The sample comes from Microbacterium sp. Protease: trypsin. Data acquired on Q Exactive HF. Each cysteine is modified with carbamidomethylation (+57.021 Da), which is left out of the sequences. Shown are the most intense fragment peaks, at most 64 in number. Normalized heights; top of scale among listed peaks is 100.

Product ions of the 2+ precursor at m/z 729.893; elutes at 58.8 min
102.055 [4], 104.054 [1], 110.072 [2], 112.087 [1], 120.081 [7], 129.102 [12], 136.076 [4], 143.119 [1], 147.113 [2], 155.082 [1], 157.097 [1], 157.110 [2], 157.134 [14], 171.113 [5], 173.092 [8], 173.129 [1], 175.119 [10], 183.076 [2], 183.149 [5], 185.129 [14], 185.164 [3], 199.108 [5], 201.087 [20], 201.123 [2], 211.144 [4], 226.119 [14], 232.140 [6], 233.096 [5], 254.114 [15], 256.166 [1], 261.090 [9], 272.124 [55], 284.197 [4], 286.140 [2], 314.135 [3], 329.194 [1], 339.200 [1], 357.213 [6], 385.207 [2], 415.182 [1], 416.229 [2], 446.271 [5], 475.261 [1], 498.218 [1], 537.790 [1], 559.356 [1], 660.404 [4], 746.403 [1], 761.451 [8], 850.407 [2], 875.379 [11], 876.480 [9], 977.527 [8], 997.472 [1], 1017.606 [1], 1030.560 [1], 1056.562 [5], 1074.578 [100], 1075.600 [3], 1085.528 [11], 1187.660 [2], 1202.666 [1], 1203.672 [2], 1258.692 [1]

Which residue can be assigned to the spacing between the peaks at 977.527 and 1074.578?
Here the gap is 97.051, a match for proline (P) with its residue mass of 97.053.

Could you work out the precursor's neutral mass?
That works out to 1457.771 Da: (m/z − 1.00728) × 2.

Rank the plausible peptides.
EAALPTDTTITIGR
Certainty: 99%

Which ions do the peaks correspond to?
y10: 1074.578
b3: 272.124
b2: 201.087
b3-18: 254.114
int. AL-28: 157.134
int. AL: 185.129
y1: 175.119
y8: 876.480
y7: 761.451
y9: 977.527
a2: 173.092
y2: 232.140
a4: 357.213
int. IG: 171.113
y4: 446.271
y10-18: 1056.562
int. LP-28: 183.149
int. PT: 199.108
int. LP: 211.144
y6: 660.404
a1: 102.055
int. PTD: 314.135
b2-18: 183.076
y11: 1187.660
b4: 385.207
y1-18: 157.110
int. PTDT: 415.182
y5: 559.356
immonium R-17: 112.087
y12: 1258.692
int. AAL: 256.166
y10(2+): 537.790
int. IG-28: 143.119

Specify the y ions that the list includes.
y1, y2, y4, y5, y6, y7, y8, y9, y10, y11 and y12.

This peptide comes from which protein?
DUF2662 domain-containing protein (F6W70_16695, A0AAD3X210, Microbacterium maritypicum), residues 224 to 237 (not unique: other genes encoding it, 2).

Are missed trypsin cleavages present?
Zero.

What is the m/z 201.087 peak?
The annotation at m/z 201.087 is b2, which stands for the first 2 residues (EA), charge 1+.